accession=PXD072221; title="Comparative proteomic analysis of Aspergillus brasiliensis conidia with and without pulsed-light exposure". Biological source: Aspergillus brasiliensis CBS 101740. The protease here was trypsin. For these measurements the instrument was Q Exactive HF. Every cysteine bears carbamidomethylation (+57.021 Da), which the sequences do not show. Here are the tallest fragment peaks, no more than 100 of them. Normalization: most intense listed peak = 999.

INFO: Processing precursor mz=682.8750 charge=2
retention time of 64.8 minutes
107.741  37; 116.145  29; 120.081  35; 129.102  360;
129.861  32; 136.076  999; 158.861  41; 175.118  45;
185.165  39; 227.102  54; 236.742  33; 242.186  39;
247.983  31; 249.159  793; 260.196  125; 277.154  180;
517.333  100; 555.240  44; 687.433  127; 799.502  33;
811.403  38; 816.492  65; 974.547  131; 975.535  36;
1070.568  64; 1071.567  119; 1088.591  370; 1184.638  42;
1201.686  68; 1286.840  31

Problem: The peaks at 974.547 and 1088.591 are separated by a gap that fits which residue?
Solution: Difference 114.044, in line with asparagine (N) (residue mass 114.043).

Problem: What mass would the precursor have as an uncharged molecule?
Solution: The calculation (m/z − 1.00728) × 2 returns 1363.735 Da.

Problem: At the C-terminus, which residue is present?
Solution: Leucine or isoleucine, i.e. L/I.

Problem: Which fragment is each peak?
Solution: 260.196 = y2, 517.333 = y5, 687.433 = y7, 974.547 = y10, 1088.591 = y11, 1201.686 = y12, 277.154 = b2, 242.186 = y2-18, 1071.567 = y11-17, 1184.638 = y12-17, 249.159 = a2, 136.076 = imm(Y)

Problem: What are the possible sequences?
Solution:
#1 YLNGTEGLGSLKL	99%